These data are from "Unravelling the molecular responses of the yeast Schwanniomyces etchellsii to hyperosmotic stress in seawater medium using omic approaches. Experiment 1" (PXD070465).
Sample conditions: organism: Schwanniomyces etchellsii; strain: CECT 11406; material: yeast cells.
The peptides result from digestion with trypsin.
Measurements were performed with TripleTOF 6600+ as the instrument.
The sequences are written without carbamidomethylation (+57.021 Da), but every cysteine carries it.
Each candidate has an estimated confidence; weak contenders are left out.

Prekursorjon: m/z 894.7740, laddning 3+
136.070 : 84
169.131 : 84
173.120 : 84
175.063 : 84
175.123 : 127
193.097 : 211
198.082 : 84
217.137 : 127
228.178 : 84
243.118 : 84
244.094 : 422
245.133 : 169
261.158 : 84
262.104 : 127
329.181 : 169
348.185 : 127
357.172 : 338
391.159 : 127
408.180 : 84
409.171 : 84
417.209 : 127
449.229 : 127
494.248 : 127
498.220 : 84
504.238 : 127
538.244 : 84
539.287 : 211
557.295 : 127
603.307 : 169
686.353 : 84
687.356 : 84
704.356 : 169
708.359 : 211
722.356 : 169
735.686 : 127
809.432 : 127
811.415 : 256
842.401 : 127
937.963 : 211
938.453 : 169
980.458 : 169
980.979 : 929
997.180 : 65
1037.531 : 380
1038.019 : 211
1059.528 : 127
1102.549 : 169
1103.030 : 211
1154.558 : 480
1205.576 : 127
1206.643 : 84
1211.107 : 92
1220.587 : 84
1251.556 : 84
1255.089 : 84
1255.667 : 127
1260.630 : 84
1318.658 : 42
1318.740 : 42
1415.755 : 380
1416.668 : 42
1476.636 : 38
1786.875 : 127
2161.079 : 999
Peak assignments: y8 at 980.46, y10^2 +PK at 603.31, y12 +PL at 1415.76, y15 +NQE at 1786.88, y17^2 +SS at 980.98, y18^2 +L at 1037.53, y19 +S at 2161.08, y20^2 +F at 1154.56, y21^2 +L at 1211.11, b3 +SSS at 262.10, b3-18 at 244.09, b4-18 at 357.17, b5-18 at 504.24, b7-18 at 704.36, internal-LF at 261.16
ID: SSSLFSLSSNQEPLPKPDETEYVK (confidence 0.90)
Theoretical neutral mass: 2681.3072 Da
Precursor mass error: -2.6 ppm
Cleavages seen: 9 of 23
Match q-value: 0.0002
Neutral mass: 2681.300 Da
Residues the ladder does not order: N10-E12, P13-L14, P15-K16, P17-K24